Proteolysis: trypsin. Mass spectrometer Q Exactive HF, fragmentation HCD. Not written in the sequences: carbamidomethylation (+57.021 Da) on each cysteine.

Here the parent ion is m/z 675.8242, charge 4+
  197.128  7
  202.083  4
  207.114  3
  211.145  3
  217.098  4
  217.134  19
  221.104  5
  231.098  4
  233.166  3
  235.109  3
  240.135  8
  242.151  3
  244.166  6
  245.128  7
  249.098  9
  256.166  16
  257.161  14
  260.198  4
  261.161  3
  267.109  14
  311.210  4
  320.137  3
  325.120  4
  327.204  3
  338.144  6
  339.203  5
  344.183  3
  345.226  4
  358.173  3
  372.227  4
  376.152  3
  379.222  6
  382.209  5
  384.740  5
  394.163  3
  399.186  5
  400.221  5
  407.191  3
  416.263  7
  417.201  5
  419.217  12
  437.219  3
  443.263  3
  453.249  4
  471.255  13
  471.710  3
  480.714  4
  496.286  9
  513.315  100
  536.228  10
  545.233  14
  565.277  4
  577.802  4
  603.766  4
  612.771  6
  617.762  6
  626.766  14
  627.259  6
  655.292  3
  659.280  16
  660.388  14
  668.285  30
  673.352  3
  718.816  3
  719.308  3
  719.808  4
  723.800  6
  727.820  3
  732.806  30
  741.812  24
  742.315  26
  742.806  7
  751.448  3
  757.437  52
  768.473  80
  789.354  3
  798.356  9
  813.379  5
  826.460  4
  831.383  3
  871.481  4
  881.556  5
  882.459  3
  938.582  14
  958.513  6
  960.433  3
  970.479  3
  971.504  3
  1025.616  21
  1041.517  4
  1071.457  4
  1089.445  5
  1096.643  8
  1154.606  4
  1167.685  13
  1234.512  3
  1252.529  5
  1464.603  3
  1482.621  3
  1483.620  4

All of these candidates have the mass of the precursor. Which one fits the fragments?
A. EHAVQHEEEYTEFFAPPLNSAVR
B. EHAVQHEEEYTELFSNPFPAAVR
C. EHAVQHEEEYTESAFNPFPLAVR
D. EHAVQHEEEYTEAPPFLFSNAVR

Option B. The b and y ion matches total 14 for A, 22 for B, 14 for C and 14 for D.

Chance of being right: 0.99
Ion assignments: 345.226 (y3) | 416.263 (y4) | 513.315 (y5) | 257.161 (y5²⁺) | 660.388 (y6) | 757.437 (y7) | 379.222 (y7²⁺) | 871.481 (y8) | 958.513 (y9) | 267.109 (b2) | 338.144 (b3) | 437.219 (b4) | 565.277 (b5) | 831.383 (b7) | 960.433 (b8) | 480.714 (b8²⁺) | 545.233 (b9²⁺) | 1252.529 (b10) | 626.766 (b10²⁺) | 1482.621 (b12) | 741.812 (b12²⁺) | 798.356 (b13²⁺) | 496.286 (y5-NH3) | 249.098 (b2-H2O) | 320.137 (b3-H2O) | 407.191 (b7-H2O²⁺) | 471.710 (b8-H2O²⁺) | 1071.457 (b9-H2O) | 536.228 (b9-H2O²⁺) | 1234.512 (b10-H2O) | 617.762 (b10-H2O²⁺) | 668.285 (b11-H2O²⁺) | 1464.603 (b12-H2O) | 732.806 (b12-H2O²⁺) | 789.354 (b13-H2O²⁺) | 202.083 (internal SN) | 207.114 (internal FS-CO) | 217.098 (internal FS-H2O) | 217.134 (internal PF-CO) | 231.098 (internal TE) | 233.166 (internal LF-CO) | 235.109 (internal FS) | 240.135 (internal PAA) | 242.151 (internal AAV) | 245.128 (internal PF) | 261.161 (internal LF) | 339.203 (internal PAAV) | 344.183 (internal TEL) | 376.152 (internal EYT-H2O) | 394.163 (internal EYT) | 742.315 (b12²⁺ M+1) | 1483.620 (b12 M+1)